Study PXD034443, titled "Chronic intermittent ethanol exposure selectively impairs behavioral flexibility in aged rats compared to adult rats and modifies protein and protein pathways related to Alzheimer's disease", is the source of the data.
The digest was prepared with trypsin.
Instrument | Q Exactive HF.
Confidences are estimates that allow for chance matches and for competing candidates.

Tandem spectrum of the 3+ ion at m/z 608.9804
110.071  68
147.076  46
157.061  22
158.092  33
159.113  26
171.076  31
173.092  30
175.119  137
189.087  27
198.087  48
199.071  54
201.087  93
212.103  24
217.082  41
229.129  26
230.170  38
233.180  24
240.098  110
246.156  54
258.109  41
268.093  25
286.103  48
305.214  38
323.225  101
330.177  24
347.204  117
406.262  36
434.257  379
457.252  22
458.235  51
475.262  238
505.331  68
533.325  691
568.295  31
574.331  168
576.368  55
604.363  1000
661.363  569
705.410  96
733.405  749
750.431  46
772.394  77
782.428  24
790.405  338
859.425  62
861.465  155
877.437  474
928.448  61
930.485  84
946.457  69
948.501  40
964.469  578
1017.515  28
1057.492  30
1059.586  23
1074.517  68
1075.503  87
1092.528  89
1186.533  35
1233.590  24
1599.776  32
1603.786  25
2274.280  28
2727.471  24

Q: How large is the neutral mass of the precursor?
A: (m/z − 1.00728) × 3 = 1823.919 Da.

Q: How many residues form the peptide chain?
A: 14 residues.

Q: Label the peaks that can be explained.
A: [(175.119, "y1 +R"), (246.156, "y2 +A"), (347.204, "y3 +T"), (475.262, "y4 +Q"), (574.331, "y5 +V"), (661.363, "y6 +S"), (790.405, "y7 +E"), (877.437, "y8 +S"), (964.469, "y9 +S"), (1092.528, "y10 +Q"), (434.257, "b1 +[+304.2071]-E"), (533.325, "b2 +V"), (604.363, "b3 +A"), (733.405, "b4 +E"), (861.465, "b5 +Q"), (948.501, "b6 +S"), (158.092, "y1-NH3"), (229.129, "y2-NH3"), (330.177, "y3-NH3"), (457.252, "y4-H2O"), (458.235, "y4-NH3"), (772.394, "y7-H2O"), (859.425, "y8-H2O"), (946.457, "y9-H2O"), (1074.517, "y10-H2O"), (1075.503, "y10-NH3"), (930.485, "b6-H2O"), (1017.515, "b7-H2O"), (1233.590, "b9-H2O"), (406.262, "a1"), (505.331, "a2"), (576.368, "a3"), (705.410, "a4"), (173.092, "int TA"), (189.087, "int SE-CO"), (199.071, "int SE-H2O"), (201.087, "int AE"), (217.082, "int SE"), (240.098, "int EQ-H2O"), (258.109, "int EQ"), (305.214, "cleaved tag")]

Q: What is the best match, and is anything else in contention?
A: [+304.2071]-EVAEQSSESVQTAR - 99%

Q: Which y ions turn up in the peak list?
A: y1, y2, y3, y4, y5, y6, y7, y8, y9 and y10.

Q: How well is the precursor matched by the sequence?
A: Since the calculated m/z is 608.9801, the error works out to +0.4 ppm.